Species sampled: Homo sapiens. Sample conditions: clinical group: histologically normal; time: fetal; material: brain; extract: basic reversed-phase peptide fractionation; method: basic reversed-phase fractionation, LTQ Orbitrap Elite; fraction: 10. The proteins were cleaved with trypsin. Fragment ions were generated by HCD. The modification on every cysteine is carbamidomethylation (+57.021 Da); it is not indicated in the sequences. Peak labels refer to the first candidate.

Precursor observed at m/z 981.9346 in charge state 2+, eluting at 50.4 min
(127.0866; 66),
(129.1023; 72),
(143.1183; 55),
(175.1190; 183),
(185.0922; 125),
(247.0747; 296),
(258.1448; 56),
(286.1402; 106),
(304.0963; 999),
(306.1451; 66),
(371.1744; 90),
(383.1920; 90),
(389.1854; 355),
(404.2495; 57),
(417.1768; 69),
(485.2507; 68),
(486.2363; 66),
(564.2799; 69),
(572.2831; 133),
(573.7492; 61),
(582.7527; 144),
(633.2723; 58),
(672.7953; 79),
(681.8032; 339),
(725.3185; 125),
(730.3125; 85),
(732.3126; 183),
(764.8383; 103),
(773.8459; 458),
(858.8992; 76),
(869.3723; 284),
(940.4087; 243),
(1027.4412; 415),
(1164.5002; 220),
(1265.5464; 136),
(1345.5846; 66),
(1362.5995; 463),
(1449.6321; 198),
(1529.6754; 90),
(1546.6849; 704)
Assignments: {"175.1190": "y1+ +R", "485.2507": "y3+ +FY", "572.2831": "y4+ +S", "732.3126": "y5+ +C", "869.3723": "y6+ +H", "940.4087": "y7+ +A", "1027.4412": "y8+ +S", "1164.5002": "y9+ +H", "582.7527": "y9++", "1265.5464": "y10+ +T", "633.2723": "y10++", "1362.5995": "y11+ +P", "681.8032": "y11++", "1449.6321": "y12+ +S", "725.3185": "y12++", "1546.6849": "y13+ +P", "773.8459": "y13++", "858.8992": "y15++ +GL", "247.0747": "b2+ +MN[+0.9840]", "304.0963": "b3+ +G", "417.1768": "b4+ +L", "573.7492": "y9-H2O++", "1345.5846": "y11-NH3+", "672.7953": "y11-H2O++", "764.8383": "y13-H2O++", "389.1854": "a4+", "185.0922": "internal PS", "286.1402": "internal N[+0.9840]GL", "383.1920": "internal N[+0.9840]GLP"}
Hits: {"MN[+0.9840]GLPSPTHSAHCSFYR": "99%"}
Modifications: deamidation on N2
Monoisotopic mass: 1961.8513 Da
Matched intensity: 90%
Bond coverage: 14 of 16
Protein: Neuronal migration protein doublecortin (DCX, O43602)
Organism: Homo sapiens